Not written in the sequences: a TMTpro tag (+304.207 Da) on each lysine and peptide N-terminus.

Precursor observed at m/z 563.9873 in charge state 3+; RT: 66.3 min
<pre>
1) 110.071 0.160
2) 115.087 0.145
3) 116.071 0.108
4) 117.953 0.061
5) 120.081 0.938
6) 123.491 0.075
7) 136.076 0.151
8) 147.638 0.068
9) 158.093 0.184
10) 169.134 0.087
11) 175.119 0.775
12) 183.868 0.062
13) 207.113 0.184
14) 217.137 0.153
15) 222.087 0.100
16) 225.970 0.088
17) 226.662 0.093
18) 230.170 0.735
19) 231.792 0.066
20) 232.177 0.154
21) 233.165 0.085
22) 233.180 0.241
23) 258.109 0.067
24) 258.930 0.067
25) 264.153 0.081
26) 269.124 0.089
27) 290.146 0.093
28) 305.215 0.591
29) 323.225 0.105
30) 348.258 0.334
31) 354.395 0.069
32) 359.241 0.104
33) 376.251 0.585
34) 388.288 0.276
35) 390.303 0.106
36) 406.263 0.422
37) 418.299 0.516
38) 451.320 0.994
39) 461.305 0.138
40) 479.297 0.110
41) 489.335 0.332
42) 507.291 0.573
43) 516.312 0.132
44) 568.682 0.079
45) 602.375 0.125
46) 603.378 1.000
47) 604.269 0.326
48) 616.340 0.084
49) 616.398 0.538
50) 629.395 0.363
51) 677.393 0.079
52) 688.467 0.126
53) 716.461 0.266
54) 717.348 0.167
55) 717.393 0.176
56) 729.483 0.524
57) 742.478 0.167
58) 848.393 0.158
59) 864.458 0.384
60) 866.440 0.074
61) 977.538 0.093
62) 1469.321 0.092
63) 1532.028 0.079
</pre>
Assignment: TPLLLMLGQEDR (99%)
PTMs: only the fixed ones; Elemental formula: C68[13C]7H129N17[15N]2O22S; Error: -3.3 ppm; Matched intensity: 25%; Backbone bonds with an ion: 8 of 11; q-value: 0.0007; From protein: Acylamino-acid-releasing enzyme (APEH, P13798); Species: Homo sapiens; Stretches of unproven order: P2-L3, G8-E10
Peaks accounted for: 175.119 (y1), 305.215 (whole tag), 616.398 (b3), 729.483 (b4), 406.263 (b1), 604.269 (y5), 158.093 (y1-NH3), 717.348 (y6), 848.393 (y7), 290.146 (y2)

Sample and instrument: Sample: Homo sapiens. Experimental condition: strain: LNCaP; material: nuclear lysate. Digestion protease: trypsin. How were the spectra acquired? On Orbitrap Exploris 480, using HCD.